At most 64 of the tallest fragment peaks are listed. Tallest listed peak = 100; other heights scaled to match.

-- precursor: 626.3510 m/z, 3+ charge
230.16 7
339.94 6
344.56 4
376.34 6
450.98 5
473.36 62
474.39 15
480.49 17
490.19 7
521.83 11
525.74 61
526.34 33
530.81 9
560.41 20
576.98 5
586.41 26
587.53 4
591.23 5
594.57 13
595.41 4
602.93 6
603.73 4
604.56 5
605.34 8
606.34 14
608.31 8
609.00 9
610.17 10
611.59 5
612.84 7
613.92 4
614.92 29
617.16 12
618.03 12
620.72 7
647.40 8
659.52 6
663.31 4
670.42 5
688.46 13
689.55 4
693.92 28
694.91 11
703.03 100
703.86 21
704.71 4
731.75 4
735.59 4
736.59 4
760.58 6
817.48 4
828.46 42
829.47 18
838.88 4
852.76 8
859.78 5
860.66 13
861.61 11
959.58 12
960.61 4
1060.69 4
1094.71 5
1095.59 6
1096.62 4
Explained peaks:
376.34 y1+ +K[TMT6plex]
473.36 y2+ +P
560.41 y3+ +S
688.46 y4+ +Q
817.48 y5+ +E
760.58 y12++
959.58 b7+
480.49 b7++
1060.69 b8+ +T
530.81 b8++
659.52 b10++ +EQ
703.03 b11++ +S
670.42 y4-H2O+
614.92 y9-H2O++
521.83 b8-H2O++
586.41 b9-H2O++
693.92 b11-H2O++
474.39 y2+ isotope
689.55 y4+ isotope
960.61 b7+ isotope
Assignment: [TMT6plex]-QSSVTQVTEQSPK[TMT6plex]
Posterior probability: 99%
Calculated mass: 1876.0308 Da
Error: +0.2 ppm
Share of listed intensity explained: 46%
Taxon: Homo sapiens
Residues the ladder does not order: S2-V7

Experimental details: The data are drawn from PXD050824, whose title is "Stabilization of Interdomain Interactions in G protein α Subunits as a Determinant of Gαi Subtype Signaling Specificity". Organism of origin: Homo sapiens. Enzyme used for proteolysis: trypsin. Instrument used: Orbitrap Fusion. Fragmentation used: CID. Fragment tolerance: 0.5 m/z.